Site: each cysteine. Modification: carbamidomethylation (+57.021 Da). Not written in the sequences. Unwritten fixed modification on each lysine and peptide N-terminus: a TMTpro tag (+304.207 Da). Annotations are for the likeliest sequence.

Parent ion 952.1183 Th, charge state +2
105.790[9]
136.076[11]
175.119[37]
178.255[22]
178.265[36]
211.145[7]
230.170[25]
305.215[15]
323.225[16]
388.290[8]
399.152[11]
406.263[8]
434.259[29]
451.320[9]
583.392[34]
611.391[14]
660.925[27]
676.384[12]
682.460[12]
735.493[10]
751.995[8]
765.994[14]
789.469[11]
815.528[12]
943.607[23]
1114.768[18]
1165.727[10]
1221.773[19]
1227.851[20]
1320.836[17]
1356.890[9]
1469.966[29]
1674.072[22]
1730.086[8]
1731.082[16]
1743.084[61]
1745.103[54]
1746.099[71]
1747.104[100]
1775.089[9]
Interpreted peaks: 175.119 (y(1)); 583.392 (y(5)); 682.460 (y(6)); 1114.768 (y(7)); 1227.851 (y(8)); 1356.890 (y(9)); 1469.966 (y(10)); 735.493 (y(10)++); 434.259 (b(1)); 676.384 (b(3)); 789.469 (b(4)); 1221.773 (b(5)); 611.391 (b(5)++); 1320.836 (b(6)); 660.925 (b(6)++); 765.994 (b(8)++); 815.528 (b(9)++); 406.263 (a(1)); 943.607 (parent-NH3++); 211.145 (int PL); 305.215 (cleaved tag)
Peptide call: ELELKVPLVVR (high)
Error: +3.0 ppm
Explained intensity: 43%
Cleavages seen: 9 of 10
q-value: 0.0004
Source protein: Succinate--CoA ligase [GDP-forming] subunit beta, mitochondrial (Suclg2, Q9Z2I8)
Protein positions: 383-393
Taxon: Mus musculus
Precursor neutral mass: 1902.222 Da
Residues the ladder does not order: P7-L8

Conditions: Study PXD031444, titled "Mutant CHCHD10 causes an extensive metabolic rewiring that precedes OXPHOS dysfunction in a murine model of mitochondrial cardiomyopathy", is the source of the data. organism=Mus musculus. Recorded for this sample: material: heart. The digesting enzyme was trypsin. Fragmentation by HCD; spectra measured on Orbitrap Fusion Lumos.